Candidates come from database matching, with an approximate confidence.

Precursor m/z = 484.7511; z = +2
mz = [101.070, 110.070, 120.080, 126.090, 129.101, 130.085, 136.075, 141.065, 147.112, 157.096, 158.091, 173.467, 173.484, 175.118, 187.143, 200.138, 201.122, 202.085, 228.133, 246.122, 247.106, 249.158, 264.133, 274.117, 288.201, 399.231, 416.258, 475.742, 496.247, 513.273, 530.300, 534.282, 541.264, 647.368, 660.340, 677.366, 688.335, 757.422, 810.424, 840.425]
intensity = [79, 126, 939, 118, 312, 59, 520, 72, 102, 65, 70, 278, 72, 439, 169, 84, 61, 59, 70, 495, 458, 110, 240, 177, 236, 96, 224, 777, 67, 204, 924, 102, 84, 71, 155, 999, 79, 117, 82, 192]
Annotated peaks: y1 +R = 175.118, y2 +L = 288.201, y3 +Q = 416.258, y4 +N = 530.300, y5 +F = 677.366, y6 +Y = 840.425, y1-NH3 = 158.091, y3-NH3 = 399.231, y4-NH3 = 513.273, y5-NH3 = 660.340, b2-H2O = 274.117, a1 = 101.070, a2 = 264.133, prec-H2O(2+) = 475.742, immonium F = 120.080, immonium Y = 136.075
Leading candidate: QYFNQLR, 99%
Precursor error: +0.1 ppm | Bond coverage: 6 of 6 | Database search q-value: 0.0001

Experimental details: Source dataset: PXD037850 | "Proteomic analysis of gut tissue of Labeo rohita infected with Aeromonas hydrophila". The biological material was derived from Labeo rohita. The proteins had been digested by trypsin. Instrument: Orbitrap Fusion (fragmentation by HCD).